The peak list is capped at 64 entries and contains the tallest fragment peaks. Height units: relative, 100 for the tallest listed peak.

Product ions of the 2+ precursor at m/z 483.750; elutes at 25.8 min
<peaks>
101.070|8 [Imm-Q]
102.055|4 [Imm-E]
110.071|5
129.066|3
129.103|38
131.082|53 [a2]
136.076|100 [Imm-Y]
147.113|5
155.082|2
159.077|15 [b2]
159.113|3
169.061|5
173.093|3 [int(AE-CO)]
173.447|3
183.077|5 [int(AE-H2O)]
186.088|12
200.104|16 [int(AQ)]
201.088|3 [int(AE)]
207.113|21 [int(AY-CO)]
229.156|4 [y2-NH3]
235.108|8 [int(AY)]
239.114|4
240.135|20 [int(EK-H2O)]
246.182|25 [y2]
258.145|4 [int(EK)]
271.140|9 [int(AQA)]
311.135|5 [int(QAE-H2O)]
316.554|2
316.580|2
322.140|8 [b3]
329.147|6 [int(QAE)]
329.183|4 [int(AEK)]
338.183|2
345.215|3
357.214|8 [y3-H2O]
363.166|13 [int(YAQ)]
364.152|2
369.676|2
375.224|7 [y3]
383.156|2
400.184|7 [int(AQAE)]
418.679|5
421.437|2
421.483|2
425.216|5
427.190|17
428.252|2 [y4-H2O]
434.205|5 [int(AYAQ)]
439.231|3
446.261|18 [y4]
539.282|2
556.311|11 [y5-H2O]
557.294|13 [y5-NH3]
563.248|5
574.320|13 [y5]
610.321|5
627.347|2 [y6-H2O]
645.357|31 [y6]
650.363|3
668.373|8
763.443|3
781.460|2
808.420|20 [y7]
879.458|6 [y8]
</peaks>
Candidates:
* SAYAQAEKV [very strong]
Calculated mass: 965.4818 Da
Intensity explained: 75%
Observed mass: 965.485 Da
Residues whose order the peaks leave open: K8-V9

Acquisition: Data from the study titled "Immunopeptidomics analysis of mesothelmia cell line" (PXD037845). Sampled organism(s): Homo sapiens. There was no protease digestion in this experiment. Acquisition instrument: Orbitrap Fusion.